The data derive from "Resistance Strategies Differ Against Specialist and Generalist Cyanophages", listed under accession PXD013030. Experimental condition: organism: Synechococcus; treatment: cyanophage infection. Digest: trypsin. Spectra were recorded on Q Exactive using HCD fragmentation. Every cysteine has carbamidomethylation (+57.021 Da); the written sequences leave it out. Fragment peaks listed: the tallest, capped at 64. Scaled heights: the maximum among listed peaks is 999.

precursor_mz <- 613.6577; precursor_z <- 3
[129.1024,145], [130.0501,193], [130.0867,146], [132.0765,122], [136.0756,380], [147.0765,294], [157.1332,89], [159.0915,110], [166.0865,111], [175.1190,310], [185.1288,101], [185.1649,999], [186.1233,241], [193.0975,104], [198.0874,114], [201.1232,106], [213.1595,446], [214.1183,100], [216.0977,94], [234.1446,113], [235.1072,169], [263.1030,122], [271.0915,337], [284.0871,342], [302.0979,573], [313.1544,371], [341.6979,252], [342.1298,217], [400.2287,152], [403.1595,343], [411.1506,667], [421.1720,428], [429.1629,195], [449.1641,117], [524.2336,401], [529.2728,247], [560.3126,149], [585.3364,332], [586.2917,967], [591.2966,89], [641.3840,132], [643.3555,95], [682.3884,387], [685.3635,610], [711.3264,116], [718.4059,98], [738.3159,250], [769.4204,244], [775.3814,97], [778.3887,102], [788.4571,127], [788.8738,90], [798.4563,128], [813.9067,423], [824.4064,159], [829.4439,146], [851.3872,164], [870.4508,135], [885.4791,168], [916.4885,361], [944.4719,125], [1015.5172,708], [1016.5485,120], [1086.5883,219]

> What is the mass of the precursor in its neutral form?
(m/z − 1.00728) × 3 = 1837.951 Da.

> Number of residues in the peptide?
17 residues long.

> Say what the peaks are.
- y1+, 175.1190
- y5+, 585.3364
- y6+, 682.3884
- y6++, 341.6979
- y7+, 769.4204
- y8+, 916.4885
- y10+, 1086.5883
- y14++, 778.3887
- y15++, 813.9067
- y16++, 870.4508
- b2+, 213.1595
- b8+, 824.4064
- a2+, 185.1649

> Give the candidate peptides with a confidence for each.
VLACATHAVFSPPAIER
Confidence: confident
Other possibilities: none in contention

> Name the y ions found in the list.
y1, y5, y6, y7, y8, y10, y14, y15 and y16.

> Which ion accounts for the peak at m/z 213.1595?
The ion at m/z 213.1595 is b2+, corresponding to the first 2 residues (VL), charge 1+.